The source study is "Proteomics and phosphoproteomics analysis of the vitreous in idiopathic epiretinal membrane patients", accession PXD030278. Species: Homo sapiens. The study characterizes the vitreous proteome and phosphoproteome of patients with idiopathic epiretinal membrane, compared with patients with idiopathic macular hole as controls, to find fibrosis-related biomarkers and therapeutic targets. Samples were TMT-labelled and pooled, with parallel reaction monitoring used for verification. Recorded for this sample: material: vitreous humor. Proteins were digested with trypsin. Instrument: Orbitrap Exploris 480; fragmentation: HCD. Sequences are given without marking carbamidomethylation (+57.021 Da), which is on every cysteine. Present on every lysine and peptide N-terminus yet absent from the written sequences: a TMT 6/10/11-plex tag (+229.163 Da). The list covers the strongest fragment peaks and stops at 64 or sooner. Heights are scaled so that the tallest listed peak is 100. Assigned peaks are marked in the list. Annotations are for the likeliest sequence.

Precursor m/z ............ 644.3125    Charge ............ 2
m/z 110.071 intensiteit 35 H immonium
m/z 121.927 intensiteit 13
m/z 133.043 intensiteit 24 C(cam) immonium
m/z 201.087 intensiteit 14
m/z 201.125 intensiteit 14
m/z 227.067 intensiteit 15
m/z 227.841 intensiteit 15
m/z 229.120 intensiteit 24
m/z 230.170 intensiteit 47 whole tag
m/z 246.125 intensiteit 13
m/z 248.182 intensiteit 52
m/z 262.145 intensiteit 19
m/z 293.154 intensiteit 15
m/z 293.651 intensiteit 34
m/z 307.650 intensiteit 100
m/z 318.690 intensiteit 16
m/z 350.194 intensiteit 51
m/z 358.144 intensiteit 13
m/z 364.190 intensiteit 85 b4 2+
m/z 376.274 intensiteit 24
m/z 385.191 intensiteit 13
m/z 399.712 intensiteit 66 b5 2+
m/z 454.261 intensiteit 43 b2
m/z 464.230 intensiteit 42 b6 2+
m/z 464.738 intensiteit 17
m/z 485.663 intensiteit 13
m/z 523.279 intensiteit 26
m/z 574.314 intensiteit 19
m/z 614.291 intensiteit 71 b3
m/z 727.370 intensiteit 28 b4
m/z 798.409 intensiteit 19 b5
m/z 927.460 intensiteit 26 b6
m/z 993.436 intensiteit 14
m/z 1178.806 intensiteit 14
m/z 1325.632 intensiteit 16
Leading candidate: SHCIAEVEN (95%)
PTMs: only the fixed ones; Elemental formula: C50[13C]4H87N14[15N]O19S; Theoretical neutral mass: 1286.6128 Da; Precursor error: -1.8 ppm; Share of listed intensity explained: 46%; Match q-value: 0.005; Peptide ends: one end was not made by the enzyme